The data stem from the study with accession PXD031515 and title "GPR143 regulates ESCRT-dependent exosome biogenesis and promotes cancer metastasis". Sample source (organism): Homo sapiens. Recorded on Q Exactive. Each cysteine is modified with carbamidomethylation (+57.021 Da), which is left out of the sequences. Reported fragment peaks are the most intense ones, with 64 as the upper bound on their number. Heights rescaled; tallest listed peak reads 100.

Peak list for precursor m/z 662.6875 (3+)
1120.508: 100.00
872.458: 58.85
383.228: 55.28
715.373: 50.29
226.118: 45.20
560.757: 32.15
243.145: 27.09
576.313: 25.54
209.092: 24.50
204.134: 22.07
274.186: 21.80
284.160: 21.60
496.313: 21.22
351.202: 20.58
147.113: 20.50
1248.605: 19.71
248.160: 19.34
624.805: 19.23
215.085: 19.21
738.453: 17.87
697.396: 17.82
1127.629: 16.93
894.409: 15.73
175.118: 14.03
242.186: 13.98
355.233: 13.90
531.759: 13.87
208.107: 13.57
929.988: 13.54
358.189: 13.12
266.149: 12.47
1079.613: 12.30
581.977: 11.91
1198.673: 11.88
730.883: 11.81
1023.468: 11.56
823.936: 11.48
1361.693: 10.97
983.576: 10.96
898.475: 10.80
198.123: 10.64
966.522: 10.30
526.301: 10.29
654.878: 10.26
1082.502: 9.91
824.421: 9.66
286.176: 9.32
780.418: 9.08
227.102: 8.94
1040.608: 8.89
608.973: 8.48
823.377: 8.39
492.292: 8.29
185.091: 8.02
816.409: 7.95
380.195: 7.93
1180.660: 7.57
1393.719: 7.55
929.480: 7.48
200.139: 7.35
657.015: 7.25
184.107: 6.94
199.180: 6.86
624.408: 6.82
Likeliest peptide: KNPSVVIKPEACSPQFGK, probability 99%
Modified residues: only the fixed ones
Monoisotopic mass: 1985.0404 Da
Matched intensity: 66%
Cleavages seen: 15 of 17
Species: Homo sapiens
Neutral mass: 1985.041 Da
Stretches of unproven order: C12-S13, P14-Q15
Marked peaks:
147.113: y1
204.134: y2
351.202: y3
576.313: y5
823.377: y7
894.409: y8
1023.468: y9
1120.508: y10
560.757: y10(2+)
1248.605: y11
624.805: y11(2+)
1361.693: y12
730.883: y13(2+)
780.418: y14(2+)
823.936: y15(2+)
872.458: y16(2+)
581.977: y16(3+)
929.480: y17(2+)
243.145: b2
526.301: b5
738.453: b7
226.118: b2-17
1393.719: b13-17
657.015: precursor-17(3+)
185.091: PS internal
209.092: PE-18 internal
227.102: PE internal
242.186: IK internal
266.149: PSV-18 internal
284.160: PSV internal
286.176: SVV internal
383.228: PSVV internal
496.313: PSVVI internal
624.408: PSVVIK internal
929.988: y17(2+)+i